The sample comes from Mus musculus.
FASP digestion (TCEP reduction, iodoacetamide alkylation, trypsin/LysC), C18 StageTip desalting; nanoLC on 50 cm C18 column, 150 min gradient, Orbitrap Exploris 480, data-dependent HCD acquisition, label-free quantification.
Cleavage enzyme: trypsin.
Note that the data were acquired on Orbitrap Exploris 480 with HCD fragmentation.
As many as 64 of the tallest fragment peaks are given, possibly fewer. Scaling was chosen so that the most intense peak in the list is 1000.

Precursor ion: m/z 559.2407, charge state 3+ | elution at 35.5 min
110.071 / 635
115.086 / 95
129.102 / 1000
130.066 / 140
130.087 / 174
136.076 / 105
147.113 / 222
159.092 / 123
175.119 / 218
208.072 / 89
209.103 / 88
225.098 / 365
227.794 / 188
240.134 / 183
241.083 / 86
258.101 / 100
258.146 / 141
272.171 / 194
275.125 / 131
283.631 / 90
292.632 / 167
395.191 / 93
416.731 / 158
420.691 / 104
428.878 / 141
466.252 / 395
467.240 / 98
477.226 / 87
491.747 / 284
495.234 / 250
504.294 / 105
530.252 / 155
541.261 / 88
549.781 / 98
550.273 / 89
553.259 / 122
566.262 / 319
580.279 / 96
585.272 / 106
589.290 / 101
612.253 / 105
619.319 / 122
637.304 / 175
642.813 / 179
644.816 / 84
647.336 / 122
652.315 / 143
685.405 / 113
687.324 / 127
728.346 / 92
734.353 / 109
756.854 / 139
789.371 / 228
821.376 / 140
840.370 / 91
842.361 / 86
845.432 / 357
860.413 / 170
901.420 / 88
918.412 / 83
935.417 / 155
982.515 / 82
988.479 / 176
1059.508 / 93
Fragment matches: y1 = 147.113 | y4 = 504.294 | y5 = 619.319 | y6 = 734.353 | y7 = 821.376 | y8 = 935.417 | b2 = 225.098 | b5 = 612.253 | y1-H2O = 129.102 | y1-NH3 = 130.087 | immonium H = 110.071 | immonium W = 159.092
Rank 1: SHNSWENSDDSRNK (99%)
Intensity explained: 30%
Backbone bonds with an ion: 8 of 13
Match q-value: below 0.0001
Protein: Echinoderm microtubule-associated protein-like 4 (Eml4, Q3UMY5)
Organism: Mus musculus
Residues the ladder does not order: S1-H2, N3-W5, S11-N13
Apparently also in the isolation window: AHSAGAAASGGGGPQAQAHGEPHGR, charge 4, m/z 559.76; its peaks: y1 = 175.119 | b2 = 209.103 | y4 = 466.252 | b6 = 495.234 | b8 = 637.304 | y6 = 652.315 | y7 = 789.371 | y8 = 860.413 | y10 = 1059.508